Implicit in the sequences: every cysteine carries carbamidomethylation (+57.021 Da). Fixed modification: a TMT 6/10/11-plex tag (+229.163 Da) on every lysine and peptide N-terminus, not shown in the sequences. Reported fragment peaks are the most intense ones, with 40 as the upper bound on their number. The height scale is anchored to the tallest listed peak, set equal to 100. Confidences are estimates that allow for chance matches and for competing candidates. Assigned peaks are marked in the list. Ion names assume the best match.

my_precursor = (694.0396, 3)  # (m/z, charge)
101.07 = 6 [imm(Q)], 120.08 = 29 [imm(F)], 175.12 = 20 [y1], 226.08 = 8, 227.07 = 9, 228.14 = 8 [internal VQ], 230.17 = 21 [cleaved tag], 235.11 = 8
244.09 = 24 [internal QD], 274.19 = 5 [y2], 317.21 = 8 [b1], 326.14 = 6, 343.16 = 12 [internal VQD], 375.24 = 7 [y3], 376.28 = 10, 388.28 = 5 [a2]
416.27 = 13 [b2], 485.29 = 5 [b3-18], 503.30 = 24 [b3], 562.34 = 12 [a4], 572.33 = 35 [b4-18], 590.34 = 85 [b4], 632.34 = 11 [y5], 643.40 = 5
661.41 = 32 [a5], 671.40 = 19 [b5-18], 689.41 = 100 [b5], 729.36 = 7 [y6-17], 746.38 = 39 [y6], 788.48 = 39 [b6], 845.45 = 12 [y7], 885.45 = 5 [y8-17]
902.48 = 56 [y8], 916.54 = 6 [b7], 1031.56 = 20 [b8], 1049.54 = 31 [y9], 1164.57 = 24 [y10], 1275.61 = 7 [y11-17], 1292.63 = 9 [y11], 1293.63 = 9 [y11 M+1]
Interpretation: SVSSVVQDFGVNEQTVR - 0.99
Modified residues: only the fixed ones | Monoisotopic mass: 2079.0799 Da | Precursor mass error: +8.2 ppm | Matched intensity: 94% | Order not shown by the fragments: E13-Q14

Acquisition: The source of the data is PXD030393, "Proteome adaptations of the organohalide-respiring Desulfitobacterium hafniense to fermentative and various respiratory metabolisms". Material from Desulfitobacterium hafniense DCB-2 was analysed. Experimental condition: strain: DCB-2; material: cells; extract: OFF-Gel peptide fraction; fraction: 02. For digestion, trypsin was used. Spectra were recorded on Orbitrap Fusion Lumos using HCD fragmentation.